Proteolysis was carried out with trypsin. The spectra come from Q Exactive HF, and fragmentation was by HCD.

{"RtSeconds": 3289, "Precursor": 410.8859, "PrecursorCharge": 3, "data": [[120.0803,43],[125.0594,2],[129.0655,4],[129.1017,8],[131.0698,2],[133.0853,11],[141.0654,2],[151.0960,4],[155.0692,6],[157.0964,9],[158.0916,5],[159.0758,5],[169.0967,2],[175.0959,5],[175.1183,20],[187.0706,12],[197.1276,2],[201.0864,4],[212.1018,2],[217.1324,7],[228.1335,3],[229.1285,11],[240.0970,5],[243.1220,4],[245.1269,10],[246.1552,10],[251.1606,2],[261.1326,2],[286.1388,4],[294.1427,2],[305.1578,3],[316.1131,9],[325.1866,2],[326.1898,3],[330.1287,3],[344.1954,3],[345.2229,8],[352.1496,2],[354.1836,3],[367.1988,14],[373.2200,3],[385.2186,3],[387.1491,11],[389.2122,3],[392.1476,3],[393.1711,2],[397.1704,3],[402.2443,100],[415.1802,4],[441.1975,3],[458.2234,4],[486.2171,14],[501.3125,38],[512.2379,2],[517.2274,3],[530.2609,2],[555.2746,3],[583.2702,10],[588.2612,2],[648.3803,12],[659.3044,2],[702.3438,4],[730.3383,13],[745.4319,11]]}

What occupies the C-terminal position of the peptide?
It is arginine (R).

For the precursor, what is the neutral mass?
Result 1229.636 Da; calc: (m/z − 1.00728) × 3.

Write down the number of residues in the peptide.
Residue count: 12.

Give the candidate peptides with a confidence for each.
VGEEAPFVGVAR, 0.99

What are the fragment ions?
immonium F 120.0803
a(2) 129.1017
b(2) 157.0964
y(1)-NH3 158.0916
int(GE-CO) 159.0758
int(AP) 169.0967
y(1) 175.1183
int(GE) 187.0706
int(EA) 201.0864
int(PF-CO) 217.1324
int(GVA) 228.1335
y(2)-NH3 229.1285
int(PF) 245.1269
y(2) 246.1552
y(5)^2 251.1606
b(3) 286.1388
int(GEE) 316.1131
int(EEA) 330.1287
int(PFV) 344.1954
y(3) 345.2229
y(7)^2 373.2200
y(4)-NH3 385.2186
int(GEEA) 387.1491
b(4)-H2O 397.1704
y(4) 402.2443
b(4) 415.1802
a(5) 458.2234
b(5) 486.2171
y(5) 501.3125
a(6) 555.2746
b(6) 583.2702
y(6) 648.3803
a(7) 702.3438
b(7) 730.3383
y(7) 745.4319

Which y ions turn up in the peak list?
y1, y2, y3, y4, y5, y6 and y7.

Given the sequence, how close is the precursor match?
m/z (calc) = 410.8874; error = -3.7 ppm.

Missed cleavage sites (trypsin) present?
None were missed.

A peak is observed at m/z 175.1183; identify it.
It is y(1) at m/z 175.1183: the last residue (R), charge 1+.